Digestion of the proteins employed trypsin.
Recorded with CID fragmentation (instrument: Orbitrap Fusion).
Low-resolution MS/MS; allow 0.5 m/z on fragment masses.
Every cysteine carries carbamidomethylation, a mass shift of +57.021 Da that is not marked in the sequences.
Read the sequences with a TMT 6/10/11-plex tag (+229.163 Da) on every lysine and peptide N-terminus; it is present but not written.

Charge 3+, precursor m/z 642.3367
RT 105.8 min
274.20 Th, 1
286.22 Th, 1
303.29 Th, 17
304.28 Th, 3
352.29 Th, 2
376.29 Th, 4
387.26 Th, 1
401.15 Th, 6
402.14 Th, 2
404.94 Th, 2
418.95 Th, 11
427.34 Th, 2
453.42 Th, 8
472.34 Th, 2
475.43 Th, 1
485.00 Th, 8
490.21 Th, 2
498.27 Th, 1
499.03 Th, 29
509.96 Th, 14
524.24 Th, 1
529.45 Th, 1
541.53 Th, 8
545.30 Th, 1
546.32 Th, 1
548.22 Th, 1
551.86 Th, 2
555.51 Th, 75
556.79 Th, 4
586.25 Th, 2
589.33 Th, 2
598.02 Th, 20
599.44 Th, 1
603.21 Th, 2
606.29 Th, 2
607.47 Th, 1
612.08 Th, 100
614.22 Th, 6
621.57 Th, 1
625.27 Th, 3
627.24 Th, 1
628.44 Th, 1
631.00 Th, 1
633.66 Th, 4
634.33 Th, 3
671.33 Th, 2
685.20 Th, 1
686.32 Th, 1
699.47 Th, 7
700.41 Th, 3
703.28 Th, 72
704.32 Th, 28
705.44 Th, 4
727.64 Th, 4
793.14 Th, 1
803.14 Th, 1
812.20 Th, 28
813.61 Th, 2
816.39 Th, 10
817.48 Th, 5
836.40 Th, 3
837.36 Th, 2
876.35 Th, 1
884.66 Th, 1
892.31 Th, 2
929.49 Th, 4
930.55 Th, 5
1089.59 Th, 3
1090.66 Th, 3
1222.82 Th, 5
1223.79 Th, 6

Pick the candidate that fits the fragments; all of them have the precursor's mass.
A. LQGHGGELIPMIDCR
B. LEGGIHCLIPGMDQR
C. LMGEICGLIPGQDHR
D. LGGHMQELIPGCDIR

B - LEGGIHCLIPGMDQR. The matched b and y ions number 4 for A, 22 for B, 5 for C and 4 for D.

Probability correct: 99%
Explained peaks:
y2+	303.29
y3-NH3+	401.15
y3-NH3+ iso1	402.14
b6++	418.95
b2+	472.34
b7++	499.03
b8++	555.51
y5+	606.29
y5+ iso1	607.47
b9++	612.08
b5+	699.47
b5+ iso1	700.41
y6+	703.28
y6+ iso1	704.32
y13++	727.64
b13++	812.20
y7+	816.39
y7+ iso1	817.48
b6+	836.40
b6+ iso1	837.36
y8+	929.49
y9+	1089.59
b9+	1222.82